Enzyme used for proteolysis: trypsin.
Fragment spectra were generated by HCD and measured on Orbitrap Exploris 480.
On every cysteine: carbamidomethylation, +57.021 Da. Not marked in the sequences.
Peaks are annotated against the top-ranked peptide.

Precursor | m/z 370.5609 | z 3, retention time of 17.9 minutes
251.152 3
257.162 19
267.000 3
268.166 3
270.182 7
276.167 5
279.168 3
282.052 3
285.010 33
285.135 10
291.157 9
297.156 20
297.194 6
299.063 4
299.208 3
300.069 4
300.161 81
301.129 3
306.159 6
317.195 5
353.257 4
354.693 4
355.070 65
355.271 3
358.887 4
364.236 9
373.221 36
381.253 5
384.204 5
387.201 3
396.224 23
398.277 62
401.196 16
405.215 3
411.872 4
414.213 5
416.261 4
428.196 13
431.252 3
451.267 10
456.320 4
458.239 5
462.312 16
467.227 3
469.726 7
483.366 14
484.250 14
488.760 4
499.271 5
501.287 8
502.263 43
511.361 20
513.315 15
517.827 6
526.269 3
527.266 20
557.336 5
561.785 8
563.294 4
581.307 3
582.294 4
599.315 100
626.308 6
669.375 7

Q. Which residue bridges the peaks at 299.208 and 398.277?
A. gap=99.069; residue=valine (V); residue mass=99.068

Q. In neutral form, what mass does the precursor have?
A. Take the m/z, subtract 1.00728, multiply what remains by 3, and you get 1108.661 Da.

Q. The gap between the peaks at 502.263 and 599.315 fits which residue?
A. That is a gap of 97.052, so it matches proline (P) (residue mass 97.053).

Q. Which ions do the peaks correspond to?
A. {"y3 +TRP": 373.221, "y4 +E": 502.263, "y5 +P": 599.315, "y5 2+": 300.161, "b3 +KLG": 299.208, "b4 +V": 398.277, "b5 +I": 511.361, "y4-H2O": 484.250, "y5-H2O": 581.307, "y5-NH3": 582.294, "y5-H2O 2+": 291.157, "b4-NH3": 381.253, "a5": 483.366, "internal LGV": 270.182, "internal ETR": 387.201}

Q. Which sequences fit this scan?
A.
- KLGVIPETRP - secure, 99%